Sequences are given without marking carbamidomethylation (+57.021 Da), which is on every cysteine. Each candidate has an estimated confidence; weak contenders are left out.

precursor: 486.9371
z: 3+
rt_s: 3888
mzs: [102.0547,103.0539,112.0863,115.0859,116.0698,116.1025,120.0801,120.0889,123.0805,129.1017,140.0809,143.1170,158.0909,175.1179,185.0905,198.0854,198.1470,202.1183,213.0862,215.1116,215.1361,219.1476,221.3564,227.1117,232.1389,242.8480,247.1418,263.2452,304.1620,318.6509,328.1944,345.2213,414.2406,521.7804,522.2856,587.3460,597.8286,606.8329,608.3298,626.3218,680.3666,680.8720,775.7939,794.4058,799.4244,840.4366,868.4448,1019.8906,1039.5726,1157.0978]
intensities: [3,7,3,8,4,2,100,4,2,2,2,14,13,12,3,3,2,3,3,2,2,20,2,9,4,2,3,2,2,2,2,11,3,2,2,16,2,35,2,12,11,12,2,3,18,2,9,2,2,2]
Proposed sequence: VFGLSRPDLELGR - 99%
PTMs: none; Formula: C65H107N19O19; Monoisotopic mass: 1457.7991 Da; Mass error: -6.6 ppm; Protein match: HNH nuclease domain-containing protein (SCO3262, Q9X8D5); Position in protein: 152-164; Species: Streptomyces coelicolor; Measured neutral mass: 1457.789 Da
Peak identities:
102.0547,imm E
112.0863,imm R-NH3
120.0801,imm F
158.0909,y1-NH3+
175.1179,y1+
185.0905,int(PD-CO)
213.0862,int(PD)
215.1116,y2-NH3+
219.1476,a2+
232.1389,y2+
247.1418,b2+
304.1620,b3+
328.1944,y3-NH3+
345.2213,y3+
414.2406,int(GLSR)
521.7804,y9++
522.2856,y9++ isotope
587.3460,y5+
597.8286,y11-H2O++
606.8329,y11++
680.3666,y12++
680.8720,y12++ isotope
799.4244,y7+

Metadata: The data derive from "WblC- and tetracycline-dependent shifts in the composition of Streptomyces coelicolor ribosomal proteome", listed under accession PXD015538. This sample is of Streptomyces coelicolor A3(2) origin. Digest: trypsin. The instrument was Q Exactive, and the fragmentation method was HCD.